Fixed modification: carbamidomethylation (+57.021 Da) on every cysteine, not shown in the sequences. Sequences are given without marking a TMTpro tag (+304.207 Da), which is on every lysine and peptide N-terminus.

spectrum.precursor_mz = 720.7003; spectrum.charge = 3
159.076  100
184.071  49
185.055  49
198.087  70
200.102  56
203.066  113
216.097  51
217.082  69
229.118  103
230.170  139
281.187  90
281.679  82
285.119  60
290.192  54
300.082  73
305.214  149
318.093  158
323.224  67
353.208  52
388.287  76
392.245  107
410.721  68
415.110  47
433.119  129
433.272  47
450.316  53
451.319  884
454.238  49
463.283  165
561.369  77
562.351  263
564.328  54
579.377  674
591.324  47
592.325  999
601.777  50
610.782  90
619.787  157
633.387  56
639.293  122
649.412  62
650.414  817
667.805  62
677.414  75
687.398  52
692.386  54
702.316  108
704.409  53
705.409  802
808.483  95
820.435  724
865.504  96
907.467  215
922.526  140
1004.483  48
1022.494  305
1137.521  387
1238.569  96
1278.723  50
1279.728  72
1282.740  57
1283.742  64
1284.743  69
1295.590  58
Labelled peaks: y1 +K = 451.319 | y2 +Q = 579.377 | y2++ = 290.192 | y3 +A = 650.414 | y5 +SA = 808.483 | y6 +G = 865.504 | y7 +G = 922.526 | b1 +S = 392.245 | b2 +A = 463.283 | b3 +E = 592.325 | b4 +I = 705.409 | b5 +D = 820.435 | b6 +S = 907.467 | b7 +D = 1022.494 | b8 +D = 1137.521 | b9 +T = 1238.569 | b10 +G = 1295.590 | y2-H2O = 561.369 | y2-NH3 = 562.351 | y2-NH3++ = 281.679 | y3-NH3 = 633.387 | b4-H2O = 687.398 | b7-H2O = 1004.483 | a3 = 564.328 | a4 = 677.414 | TG internal = 159.076 | DS-H2O internal = 185.055 | TGG-H2O internal = 198.087 | AQ internal = 200.102 | DS internal = 203.066 | TGG internal = 216.097 | DT internal = 217.082 | ID internal = 229.118 | DSD-H2O internal = 300.082 | DSD internal = 318.093 | DSDD internal = 433.119 | tag ion = 305.214
Top hit: SAEIDSDDTGGSAAQK (confidence 99%)
Protein: Kinesin-1 heavy chain (KIF5B, P33176)
Position in protein: 814-829
Organism: Homo sapiens
Residues whose order the peaks leave open: S12-A13

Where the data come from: The sample was taken from Homo sapiens. Digestion: trypsin. These are HCD spectra acquired on Orbitrap Exploris 480.